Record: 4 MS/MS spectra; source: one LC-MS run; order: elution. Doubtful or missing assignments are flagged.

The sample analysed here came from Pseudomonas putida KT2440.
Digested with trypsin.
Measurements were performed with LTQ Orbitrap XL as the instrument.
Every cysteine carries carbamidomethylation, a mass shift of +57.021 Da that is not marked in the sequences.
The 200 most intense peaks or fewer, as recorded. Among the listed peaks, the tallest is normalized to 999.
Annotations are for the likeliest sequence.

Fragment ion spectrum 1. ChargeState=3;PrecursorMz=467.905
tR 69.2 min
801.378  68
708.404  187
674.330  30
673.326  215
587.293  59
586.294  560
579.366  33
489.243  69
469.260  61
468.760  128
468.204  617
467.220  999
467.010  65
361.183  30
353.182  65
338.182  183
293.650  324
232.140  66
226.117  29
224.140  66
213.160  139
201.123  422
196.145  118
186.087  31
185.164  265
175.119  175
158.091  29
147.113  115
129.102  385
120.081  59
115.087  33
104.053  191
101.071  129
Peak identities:
y1 175.119
y2 232.140
y3 361.183
y4 489.243
y5 586.294
y5++ 293.650
y6 673.326
y7 801.378
b2 213.160
y1-NH3 158.091
a2 185.164
internal AN 186.087
internal PQ 226.117
Q immonium 101.071
M immonium 104.053
y5 M+1 587.293
y6 M+1 674.330
What it could be:
1. VLANMAQSPQEGR picked at isotope +1 - 99%

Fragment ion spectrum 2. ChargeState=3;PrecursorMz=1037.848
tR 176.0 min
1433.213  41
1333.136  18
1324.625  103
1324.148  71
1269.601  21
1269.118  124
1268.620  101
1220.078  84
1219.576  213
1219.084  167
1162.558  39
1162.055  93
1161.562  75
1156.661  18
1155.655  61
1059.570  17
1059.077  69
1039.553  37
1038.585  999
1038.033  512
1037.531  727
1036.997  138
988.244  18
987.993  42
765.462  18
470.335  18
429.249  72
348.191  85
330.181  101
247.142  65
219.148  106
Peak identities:
y4 470.335
y7 765.462
y11 1155.655
y22++ 1161.562
y23++ 1219.084
y24++ 1268.620
b2 247.142
b3 348.191
y25-NH3++ 1324.148
b3-H2O 330.181
b4-H2O 429.249
a2 219.148
y11 M+1 1156.661
y22++ M+1 1162.055
y22++ M+2 1162.558
y23++ M+1 1219.576
y23++ M+2 1220.078
y24++ M+1 1269.118
What it could be:
1. FVTVQVN[Deamidated]GGGNHQECLDVGYAVAHSPLIK picked at isotope +1 - 90%

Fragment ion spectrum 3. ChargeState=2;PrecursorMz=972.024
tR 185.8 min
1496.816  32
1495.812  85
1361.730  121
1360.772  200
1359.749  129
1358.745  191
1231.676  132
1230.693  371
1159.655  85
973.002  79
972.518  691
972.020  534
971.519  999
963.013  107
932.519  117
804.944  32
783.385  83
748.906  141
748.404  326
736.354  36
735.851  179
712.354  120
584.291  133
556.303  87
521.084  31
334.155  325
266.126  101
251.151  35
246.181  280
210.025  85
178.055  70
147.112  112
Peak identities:
y1 147.112
y2 246.181
y8 932.519
y10 1159.655
y11 1230.693
y12 1358.745
y13 1495.812
y13++ 748.404
y14++ 804.944
b2 334.155
b4 584.291
b5 712.354
b6 783.385
b12++ 735.851
a4 556.303
prec-NH3++ 963.013
prec++ 971.519
internal LH 251.151
internal HQ 266.126
b12++ M+1 736.354
y13++ M+1 748.906
prec++ M+1 972.020
prec++ M+2 972.518
y12 M+1 1359.749
y13 M+1 1496.816
What it could be:
1. FWLHQANLSMNQLIVK picked at isotope +1 - 99%

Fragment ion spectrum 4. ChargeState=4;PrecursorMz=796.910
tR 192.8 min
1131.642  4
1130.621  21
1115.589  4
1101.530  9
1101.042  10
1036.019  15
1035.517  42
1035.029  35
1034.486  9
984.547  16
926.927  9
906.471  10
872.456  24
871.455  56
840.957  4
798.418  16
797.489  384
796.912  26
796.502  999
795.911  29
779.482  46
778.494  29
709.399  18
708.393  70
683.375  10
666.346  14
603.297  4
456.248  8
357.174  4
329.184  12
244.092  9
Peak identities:
y6 708.393
y7 871.455
y8 984.547
y9 1115.589
y18+++ 666.346
b3 244.092
b4 357.174
b5 456.248
b10 1130.621
b17++ 840.957
b18++ 906.471
b20++ 1035.029
a4 329.184
y6 M+1 709.399
y7 M+1 872.456
What it could be:
1. AGDIVIIRYEGPKGGPGMQEMLYPTSYLK picked at isotope +1 - 80%
2. AGDIVIIRYEGPKGGPGMQ[Deamidated]EMLYPTSYLK - 5%